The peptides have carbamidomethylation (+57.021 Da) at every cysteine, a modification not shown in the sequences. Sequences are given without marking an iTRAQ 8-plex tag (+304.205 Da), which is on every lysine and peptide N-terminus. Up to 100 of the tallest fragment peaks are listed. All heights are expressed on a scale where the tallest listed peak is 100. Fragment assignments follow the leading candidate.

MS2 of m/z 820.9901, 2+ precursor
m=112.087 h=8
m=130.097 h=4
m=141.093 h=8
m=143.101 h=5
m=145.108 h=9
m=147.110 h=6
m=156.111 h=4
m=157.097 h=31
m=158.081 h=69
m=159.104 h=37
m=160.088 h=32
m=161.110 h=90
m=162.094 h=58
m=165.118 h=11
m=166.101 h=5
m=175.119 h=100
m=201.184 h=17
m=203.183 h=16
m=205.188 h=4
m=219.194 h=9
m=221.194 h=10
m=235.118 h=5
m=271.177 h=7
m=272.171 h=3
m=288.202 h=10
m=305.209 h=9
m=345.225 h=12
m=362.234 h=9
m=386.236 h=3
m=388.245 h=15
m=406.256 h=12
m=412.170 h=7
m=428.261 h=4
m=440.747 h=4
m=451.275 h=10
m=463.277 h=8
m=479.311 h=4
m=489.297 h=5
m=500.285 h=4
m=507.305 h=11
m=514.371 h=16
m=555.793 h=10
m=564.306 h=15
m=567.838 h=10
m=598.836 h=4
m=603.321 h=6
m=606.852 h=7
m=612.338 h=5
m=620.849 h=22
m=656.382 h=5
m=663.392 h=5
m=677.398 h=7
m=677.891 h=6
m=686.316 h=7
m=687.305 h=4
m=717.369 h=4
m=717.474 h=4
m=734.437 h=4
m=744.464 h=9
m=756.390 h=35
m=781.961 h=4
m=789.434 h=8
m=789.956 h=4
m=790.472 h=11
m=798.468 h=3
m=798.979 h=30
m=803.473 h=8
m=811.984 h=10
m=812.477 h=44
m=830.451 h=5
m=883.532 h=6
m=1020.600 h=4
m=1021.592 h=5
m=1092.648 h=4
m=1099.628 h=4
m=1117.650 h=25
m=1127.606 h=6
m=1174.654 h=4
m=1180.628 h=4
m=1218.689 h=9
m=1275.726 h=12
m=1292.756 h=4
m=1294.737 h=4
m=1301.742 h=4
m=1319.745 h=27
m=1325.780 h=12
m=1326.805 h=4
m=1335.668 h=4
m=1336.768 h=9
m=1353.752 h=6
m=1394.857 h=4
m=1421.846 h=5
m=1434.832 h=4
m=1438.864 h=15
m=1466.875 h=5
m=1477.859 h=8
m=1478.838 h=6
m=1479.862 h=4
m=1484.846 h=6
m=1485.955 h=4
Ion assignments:
- 112.087: immonium R-NH3
- 175.119: y1
- 271.177: y2-NH3
- 288.202: y2
- 305.209: intact tag
- 406.256: b1
- 440.747: b5-NH3++
- 479.311: a2
- 489.297: b2-H2O
- 507.305: b2
- 514.371: y4
- 555.793: b7-NH3++
- 564.306: b7++
- 567.838: y9++
- 612.338: b8-NH3++
- 620.849: b8++
- 677.398: b9++
- 744.464: y6
- 811.984: parent-H2O++
- 812.477: parent-NH3++
- 883.532: y7-NH3
- 1020.600: y8-NH3
- 1117.650: y9-NH3
- 1127.606: b7
- 1218.689: y10-NH3
- 1336.768: b9-NH3
- 1438.864: a10
- 1466.875: b10
Rank 1: TTPHRTELIIR
Estimated confidence: confident
Mass error: -1.2 ppm
Intensity explained: 33%
Bonds covered: 7 of 10
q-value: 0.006

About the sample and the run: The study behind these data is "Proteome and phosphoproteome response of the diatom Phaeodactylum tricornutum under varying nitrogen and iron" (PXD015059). In terms of species, the sample is from Phaeodactylum tricornutum. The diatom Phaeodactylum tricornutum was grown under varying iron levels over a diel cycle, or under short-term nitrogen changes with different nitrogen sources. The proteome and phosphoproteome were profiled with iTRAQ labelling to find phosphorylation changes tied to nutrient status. The sample: material: cells. Digestion of the proteins employed trypsin. Measurements were performed with LTQ Orbitrap Velos as the instrument.